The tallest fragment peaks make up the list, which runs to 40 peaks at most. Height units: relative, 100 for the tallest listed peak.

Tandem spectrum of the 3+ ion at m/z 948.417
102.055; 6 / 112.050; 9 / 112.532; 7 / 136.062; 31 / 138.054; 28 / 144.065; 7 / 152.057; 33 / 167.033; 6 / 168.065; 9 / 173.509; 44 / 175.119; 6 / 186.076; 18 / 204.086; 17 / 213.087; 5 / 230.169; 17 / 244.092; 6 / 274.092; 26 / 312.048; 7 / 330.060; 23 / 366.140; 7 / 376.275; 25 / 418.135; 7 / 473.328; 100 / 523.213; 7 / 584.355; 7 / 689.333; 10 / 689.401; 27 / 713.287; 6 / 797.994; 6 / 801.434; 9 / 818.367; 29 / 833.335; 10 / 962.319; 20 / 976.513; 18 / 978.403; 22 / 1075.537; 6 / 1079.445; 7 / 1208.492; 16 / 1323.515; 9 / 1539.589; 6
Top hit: (+229.16)-NESEEC(+57.02)TEDTDQAEGTESEPK(+229.16) - 0.99
Elemental formula: C107[13C]8H181N27[15N]2O52S
Explained intensity: 46%
Measured neutral mass: 2842.229 Da
Peaks accounted for: 102.055 E immonium | 230.169 cleaved tag | 244.092 internal-DQ | 376.275 y1 | 473.328 y2 | 584.355 y3-18 | 689.333 b4 | 689.401 y4 | 818.367 b5 | 976.513 y7 | 978.403 b6 | 1079.445 b7 | 1208.492 b8 | 1323.515 b9 | 1539.589 b11

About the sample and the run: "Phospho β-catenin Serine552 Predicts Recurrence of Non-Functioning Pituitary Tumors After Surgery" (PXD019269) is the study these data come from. The sample under study is from Homo sapiens. Phosphoproteomic comparison of non-functioning pituitary neuroendocrine tumours grouped as non-invasive/non-recurrent, invasive and recurrent, aiming to find phosphorylation markers of recurrence after surgery. Tumour lysates were pooled per subgroup, TMT 4-plex labelled, combined, fractionated into 12 fractions and each fraction run in duplicate. Conditions of this sample: material: pituitary tumour tissue; clinical group: non-functioning pituitary tumour; extract: TiO2 phosphopeptide enrichment; tmt channels: non-invasive/non-recurrent (126), invasive (127, 129), recurrent (130); fraction: bRPLC fraction 9. Proteins were digested with trypsin. The instrument was LTQ Orbitrap, and the fragmentation method was HCD.